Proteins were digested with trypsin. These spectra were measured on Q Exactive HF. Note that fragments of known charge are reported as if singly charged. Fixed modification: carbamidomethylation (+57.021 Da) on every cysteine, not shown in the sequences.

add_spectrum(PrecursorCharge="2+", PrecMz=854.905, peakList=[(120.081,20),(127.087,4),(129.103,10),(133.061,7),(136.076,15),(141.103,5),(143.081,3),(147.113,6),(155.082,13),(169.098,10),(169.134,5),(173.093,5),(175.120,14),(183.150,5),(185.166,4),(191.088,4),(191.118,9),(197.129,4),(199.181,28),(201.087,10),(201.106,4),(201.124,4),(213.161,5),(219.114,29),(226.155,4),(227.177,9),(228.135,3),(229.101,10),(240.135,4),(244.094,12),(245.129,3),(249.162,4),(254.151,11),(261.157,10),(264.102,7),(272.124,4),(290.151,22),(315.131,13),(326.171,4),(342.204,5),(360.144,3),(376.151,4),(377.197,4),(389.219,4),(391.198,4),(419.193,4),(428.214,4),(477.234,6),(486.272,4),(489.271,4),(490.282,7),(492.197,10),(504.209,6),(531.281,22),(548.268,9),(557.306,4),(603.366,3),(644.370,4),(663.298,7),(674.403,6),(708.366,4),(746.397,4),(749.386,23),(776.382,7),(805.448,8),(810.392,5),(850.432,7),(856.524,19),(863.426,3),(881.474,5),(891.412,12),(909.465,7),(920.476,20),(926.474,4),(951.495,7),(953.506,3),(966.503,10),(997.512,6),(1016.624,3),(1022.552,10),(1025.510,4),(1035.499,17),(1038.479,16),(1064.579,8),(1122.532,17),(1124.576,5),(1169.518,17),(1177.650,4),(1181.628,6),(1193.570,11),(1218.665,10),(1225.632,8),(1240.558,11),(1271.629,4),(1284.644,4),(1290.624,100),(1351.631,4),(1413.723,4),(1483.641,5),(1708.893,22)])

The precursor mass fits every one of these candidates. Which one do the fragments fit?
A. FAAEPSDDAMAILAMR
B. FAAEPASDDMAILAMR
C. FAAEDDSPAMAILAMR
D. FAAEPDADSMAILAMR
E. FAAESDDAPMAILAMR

B
Ion matches (b and y): 11 for A, 14 for B, 10 for C, 11 for D and 10 for E.

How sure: 99%
Assigned peaks: y12 = 1290.624; b2 = 219.114; b3 = 290.151; y8 = 920.476; Imm-F = 120.081; y10 = 1122.532; y9 = 1035.499; y1 = 175.120; y11 = 1193.570; a2 = 191.118; y7 = 805.448; y4 = 490.282; y6 = 674.403; b2-H2O = 201.106; a4 = 391.198; y3 = 377.197; int(AAE) = 272.124; b4 = 419.193; y5 = 603.366